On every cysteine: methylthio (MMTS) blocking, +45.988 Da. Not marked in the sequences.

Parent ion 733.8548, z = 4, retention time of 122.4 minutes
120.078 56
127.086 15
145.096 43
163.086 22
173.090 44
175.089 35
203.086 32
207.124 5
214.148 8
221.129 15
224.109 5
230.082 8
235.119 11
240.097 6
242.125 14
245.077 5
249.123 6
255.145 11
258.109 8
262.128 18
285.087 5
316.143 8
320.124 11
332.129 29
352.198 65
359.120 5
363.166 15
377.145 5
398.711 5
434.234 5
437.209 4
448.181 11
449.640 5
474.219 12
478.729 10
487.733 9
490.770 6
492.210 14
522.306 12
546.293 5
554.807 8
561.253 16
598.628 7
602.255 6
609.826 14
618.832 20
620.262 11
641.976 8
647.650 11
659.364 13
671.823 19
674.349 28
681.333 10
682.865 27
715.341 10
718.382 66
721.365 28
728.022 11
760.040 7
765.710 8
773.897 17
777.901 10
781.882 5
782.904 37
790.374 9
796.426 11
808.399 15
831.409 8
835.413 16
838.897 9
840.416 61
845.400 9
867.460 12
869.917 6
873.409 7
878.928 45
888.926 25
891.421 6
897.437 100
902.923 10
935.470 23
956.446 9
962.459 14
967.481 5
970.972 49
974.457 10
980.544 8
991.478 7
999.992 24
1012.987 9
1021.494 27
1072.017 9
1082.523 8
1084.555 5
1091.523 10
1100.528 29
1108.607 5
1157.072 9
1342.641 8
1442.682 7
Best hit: TAW[Trp->Kynurenin]EQLGTTFNDEAQQQLAHHGLPHV 90%
PTMs: oxidation to kynurenine on W3
Formula: C128H190N38O42
Calculated monoisotopic mass: 2931.3900 Da
Explained intensity: 62%
Source protein: GLOBIN domain-containing protein (HPBE_LOCUS8958, A0A183FNA3)
Position in protein: 151-176
Taxon: Heligmosomoides polygyrus
Neutral mass: 2931.390 Da
Stretches of unproven order: T1-A2, G22-L23, H25-V26
Matched peaks:
| m/z | ion |
|---|---|
| 145.096 | a2 |
| 173.090 | b2 |
| 207.124 | internal PH-CO |
| 221.129 | internal TF-CO |
| 235.119 | internal PH |
| 240.097 | internal EQ-H2O |
| 245.077 | internal DE |
| 249.123 | internal TF |
| 255.145 | y2 |
| 258.109 | internal EQ |
| 320.124 | internal W[Trp->Kynurenin]E |
| 352.198 | y3 |
| 359.120 | internal NDE |
| 363.166 | b3 |
| 377.145 | internal FND |
| 398.711 | y7 2+ |
| 434.234 | y8 2+ |
| 448.181 | internal W[Trp->Kynurenin]EQ |
| 490.770 | y9 2+ |
| 492.210 | b4 |
| 522.306 | y5 |
| 546.293 | y10-NH3 2+ |
| 554.807 | y10 2+ |
| 598.628 | y16 3+ |
| 602.255 | b5-H2O |
| 618.832 | y11 2+ |
| 620.262 | b5 |
| 647.650 | y17 3+ |
| 659.364 | y6 |
| 674.349 | y12-NH3 2+ |
| 681.333 | y18 3+ |
| 682.865 | y12 2+ |
| 715.341 | b6-H2O |
| 718.382 | y13 2+ |
| 773.897 | y14-H2O 2+ |
| 782.904 | y14 2+ |
| 790.374 | b7 |
| 796.426 | y7 |
| 831.409 | y15-H2O 2+ |
| 840.416 | y15 2+ |
| 867.460 | y8 |
| 873.409 | b8-H2O |
| 888.926 | y16-NH3 2+ |
| 891.421 | b8 |
| 897.437 | y16 2+ |
| 962.459 | y17-NH3 2+ |
| 970.972 | y17 2+ |
| 974.457 | b9-H2O |
| 980.544 | y9 |
| 1012.987 | y18-NH3 2+ |
| 1021.494 | y18 2+ |
| 1072.017 | y19 2+ |
| 1091.523 | y20-H2O 2+ |
| 1100.528 | y20 2+ |
| 1108.607 | y10 |
| 1157.072 | y21 2+ |

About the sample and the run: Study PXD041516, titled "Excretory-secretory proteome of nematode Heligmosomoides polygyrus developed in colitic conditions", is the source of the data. The sample under study is from Heligmosomoides polygyrus bakeri. Experimental condition: material: excretory-secretory products; time: L4 stage (6 days post infection). Proteins were subjected to digestion with trypsin. For these measurements the instrument was LTQ Orbitrap Elite.